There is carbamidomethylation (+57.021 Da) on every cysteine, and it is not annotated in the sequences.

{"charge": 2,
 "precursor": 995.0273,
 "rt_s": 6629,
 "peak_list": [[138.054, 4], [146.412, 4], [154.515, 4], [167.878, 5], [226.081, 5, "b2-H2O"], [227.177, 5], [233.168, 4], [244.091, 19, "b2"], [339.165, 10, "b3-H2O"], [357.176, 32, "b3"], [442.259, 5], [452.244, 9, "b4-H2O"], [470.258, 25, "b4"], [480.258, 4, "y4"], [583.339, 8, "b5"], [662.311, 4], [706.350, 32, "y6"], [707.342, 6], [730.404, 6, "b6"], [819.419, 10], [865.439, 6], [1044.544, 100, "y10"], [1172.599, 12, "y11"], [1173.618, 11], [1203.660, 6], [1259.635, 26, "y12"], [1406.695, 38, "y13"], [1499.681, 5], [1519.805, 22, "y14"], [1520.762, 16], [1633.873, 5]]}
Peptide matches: {"ENIIIFSQPGALPESAFR": "99%"}
PTMs: none | Theoretical neutral mass: 1988.0367 Da | Backbone bonds with an ion: 9 of 17 | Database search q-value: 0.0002 | Protein match: Thioredoxin (trxA, A0A9E4U0I4) | Protein positions: 80-97 | Neutral mass: 1988.040 Da | Residues the ladder does not order: E1-N2, P9-L12, P13-E14, S15-R18

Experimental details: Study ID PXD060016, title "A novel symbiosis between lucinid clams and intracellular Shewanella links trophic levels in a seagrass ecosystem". Gill proteins extracted in SDT buffer and digested with trypsin by FASP; 800 ng of peptides separated on a 75 cm C18 column with a 140 min gradient; Q Exactive HF data-dependent top-15 HCD acquisition. The sample: organism: Loripes orbiculatus with symbionts (Candidatus Thiodiazotropha taylori, Shewanella sp.); material: gill tissue; setting: intertidal seagrass sediment. Digestion protease: trypsin. Tandem mass spectra were obtained on Q Exactive HF by means of HCD fragmentation.